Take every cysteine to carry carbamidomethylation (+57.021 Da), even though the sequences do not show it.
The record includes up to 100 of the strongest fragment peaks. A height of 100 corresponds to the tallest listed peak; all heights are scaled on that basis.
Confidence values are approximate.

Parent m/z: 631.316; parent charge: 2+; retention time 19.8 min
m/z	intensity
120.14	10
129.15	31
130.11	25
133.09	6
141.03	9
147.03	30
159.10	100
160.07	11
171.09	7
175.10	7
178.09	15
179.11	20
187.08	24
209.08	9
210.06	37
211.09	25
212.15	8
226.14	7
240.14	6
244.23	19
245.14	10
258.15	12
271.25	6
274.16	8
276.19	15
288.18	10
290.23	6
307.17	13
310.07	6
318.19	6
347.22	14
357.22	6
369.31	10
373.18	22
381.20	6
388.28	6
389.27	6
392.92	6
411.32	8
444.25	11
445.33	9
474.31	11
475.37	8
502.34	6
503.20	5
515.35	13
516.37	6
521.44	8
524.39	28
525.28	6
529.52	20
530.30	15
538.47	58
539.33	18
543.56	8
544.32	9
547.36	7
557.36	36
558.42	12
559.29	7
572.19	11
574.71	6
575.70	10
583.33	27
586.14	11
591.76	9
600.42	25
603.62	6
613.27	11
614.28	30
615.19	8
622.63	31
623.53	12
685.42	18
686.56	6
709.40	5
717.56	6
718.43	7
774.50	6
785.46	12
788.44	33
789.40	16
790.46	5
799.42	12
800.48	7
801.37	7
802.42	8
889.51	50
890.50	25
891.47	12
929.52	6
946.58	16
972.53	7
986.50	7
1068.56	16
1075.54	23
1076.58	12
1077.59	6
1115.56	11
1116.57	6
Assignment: EKNTSEVTEPK
How sure: moderate, 75%
Close rivals: SVCINPLM[+15.9949]SPK (very low, 5%)
Different peptides fit this precursor.
Measured neutral mass: 1260.617 Da
Fragment matches under the best match: 147.03 is y1 +K, 244.23 is y2 +P, 373.18 is y3 +E, 474.31 is y4 +T, 789.40 is y7 +SEV, 890.50 is y8 +T, 258.15 is b2 +EK, 788.44 is b7, 889.51 is b8 +T, 1115.56 is b10 +EP, 129.15 is y1-H2O, 226.14 is y2-H2O, 685.42 is y6-NH3, 986.50 is y9-H2O, 240.14 is b2-H2O, 622.63 is precursor-H2O 2+, 686.56 is y6-NH3 isotope, 790.46 is y7 isotope, 891.47 is y8 isotope, 1116.57 is b10 isotope

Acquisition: Material from Homo sapiens was analysed. Experimental condition: material: cerebrospinal fluid; clinical group: preeclampsia. Enzymatic digestion was performed using trypsin. Instrument | Orbitrap Fusion Lumos. Expect fragment mass errors of up to 0.5 m/z.